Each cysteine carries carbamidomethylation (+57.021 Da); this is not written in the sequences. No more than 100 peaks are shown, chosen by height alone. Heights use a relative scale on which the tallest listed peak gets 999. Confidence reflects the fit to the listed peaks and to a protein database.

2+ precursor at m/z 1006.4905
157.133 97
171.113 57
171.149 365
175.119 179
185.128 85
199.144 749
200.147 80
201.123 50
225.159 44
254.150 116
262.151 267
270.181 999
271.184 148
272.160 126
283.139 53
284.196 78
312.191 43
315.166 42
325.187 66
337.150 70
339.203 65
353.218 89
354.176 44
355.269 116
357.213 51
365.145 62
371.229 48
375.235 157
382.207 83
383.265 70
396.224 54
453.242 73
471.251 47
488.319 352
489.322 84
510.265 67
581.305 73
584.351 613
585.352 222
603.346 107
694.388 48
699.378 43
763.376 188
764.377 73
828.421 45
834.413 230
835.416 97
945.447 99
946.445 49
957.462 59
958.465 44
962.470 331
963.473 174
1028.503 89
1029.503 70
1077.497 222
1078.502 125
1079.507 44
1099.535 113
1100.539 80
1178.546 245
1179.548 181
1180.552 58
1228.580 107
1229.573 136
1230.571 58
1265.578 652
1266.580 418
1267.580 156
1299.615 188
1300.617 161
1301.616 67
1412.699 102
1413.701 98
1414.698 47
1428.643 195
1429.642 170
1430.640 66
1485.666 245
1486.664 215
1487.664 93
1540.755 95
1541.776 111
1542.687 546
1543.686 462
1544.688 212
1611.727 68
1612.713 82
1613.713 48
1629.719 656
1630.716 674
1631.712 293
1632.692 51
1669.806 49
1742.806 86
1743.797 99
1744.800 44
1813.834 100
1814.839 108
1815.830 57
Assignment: VVALSGGYSTDQACDLLSR
Probability: 99%
Calculated mass: 2010.9681 Da
Error: -0.8 ppm
Intensity explained: 73%
Bond coverage: 16 of 18
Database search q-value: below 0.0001
Organism: Ruegeria pomeroyi
Observed mass: 2010.966 Da
Residues the ladder does not order: S9-T10
What each peak is:
AL-CO internal	157.13
VA internal	171.11
a2	171.15
y1	175.12
AL internal	185.13
b2	199.14
b2 M+1	200.15
LS internal	201.12
ALS-H2O internal	254.15
y2	262.15
b3	270.18
b3 M+1	271.18
ALS internal	272.16
VAL internal	284.20
LSGG internal	315.17
a4	355.27
SGGY internal	365.15
VALS internal	371.23
y3	375.24
b4	383.27
y4	488.32
y4 M+1	489.32
y5	603.35
y6	763.38
y6 M+1	764.38
y7	834.41
y7 M+1	835.42
y8-NH3	945.45
y8-NH3 M+1	946.45
y8	962.47
y8 M+1	963.47
y9	1077.50
y9 M+1	1078.50
y9 M+2	1079.51
y11	1265.58
y11 M+1	1266.58
y11 M+2	1267.58
y12	1428.64
y12 M+1	1429.64
y12 M+2	1430.64
y13	1485.67
y13 M+1	1486.66
y13 M+2	1487.66
y14	1542.69
y14 M+1	1543.69
y14 M+2	1544.69
y15	1629.72
y15 M+1	1630.72
y15 M+2	1631.71
y16	1742.81
y16 M+1	1743.80
y16 M+2	1744.80
y17	1813.83
y17 M+1	1814.84
y17 M+2	1815.83

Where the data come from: The study covers Alteromonas macleodii and Ruegeria pomeroyi DSS-3. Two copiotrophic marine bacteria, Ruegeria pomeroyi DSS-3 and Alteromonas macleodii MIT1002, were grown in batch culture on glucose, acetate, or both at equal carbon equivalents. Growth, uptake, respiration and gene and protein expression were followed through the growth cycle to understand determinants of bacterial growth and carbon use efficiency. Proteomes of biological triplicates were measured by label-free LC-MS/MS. Conditions of this sample: strain: DSS-3; material: cells; medium: glucose + acetate. The protein sample was treated with trypsin for digestion. Spectra from Orbitrap Fusion.